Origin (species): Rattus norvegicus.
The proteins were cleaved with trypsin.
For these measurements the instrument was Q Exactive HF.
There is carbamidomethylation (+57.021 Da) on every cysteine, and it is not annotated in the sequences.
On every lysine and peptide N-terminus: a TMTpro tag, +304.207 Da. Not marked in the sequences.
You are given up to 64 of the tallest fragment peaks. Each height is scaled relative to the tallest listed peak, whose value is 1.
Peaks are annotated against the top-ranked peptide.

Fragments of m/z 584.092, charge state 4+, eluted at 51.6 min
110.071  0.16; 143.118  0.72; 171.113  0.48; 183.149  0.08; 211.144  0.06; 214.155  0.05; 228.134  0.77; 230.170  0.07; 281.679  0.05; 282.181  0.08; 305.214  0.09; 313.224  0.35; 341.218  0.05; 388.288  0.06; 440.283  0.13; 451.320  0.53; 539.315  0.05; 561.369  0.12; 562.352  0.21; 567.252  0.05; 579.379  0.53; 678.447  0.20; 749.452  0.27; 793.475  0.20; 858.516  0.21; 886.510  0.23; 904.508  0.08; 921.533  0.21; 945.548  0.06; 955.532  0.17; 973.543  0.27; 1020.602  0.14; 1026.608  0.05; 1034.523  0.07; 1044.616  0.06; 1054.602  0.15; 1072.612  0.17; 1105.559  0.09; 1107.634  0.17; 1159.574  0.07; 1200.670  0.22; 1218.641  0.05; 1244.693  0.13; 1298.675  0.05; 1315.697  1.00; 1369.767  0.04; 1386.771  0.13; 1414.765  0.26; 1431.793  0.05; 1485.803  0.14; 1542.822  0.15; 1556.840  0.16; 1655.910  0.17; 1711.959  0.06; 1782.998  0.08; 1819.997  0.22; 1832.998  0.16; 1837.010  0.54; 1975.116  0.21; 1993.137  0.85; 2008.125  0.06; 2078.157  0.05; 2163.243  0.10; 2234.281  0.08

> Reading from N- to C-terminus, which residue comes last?
Lysine (K).

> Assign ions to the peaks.
451.32 y1; 579.38 y2; 562.35 y2-NH3; 921.53 y5; 678.45 y3; 793.48 y4; 1655.91 b13; 1107.63 y7; 110.07 imm H; 1020.60 y6; 1244.69 y8; 561.37 y2-H2O; 305.21 cleaved tag; 282.18 int. PLA; 904.51 y5-NH3; 281.68 y2-NH3++

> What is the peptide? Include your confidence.
1. VAGIPLAYHSVQDVQK | 99%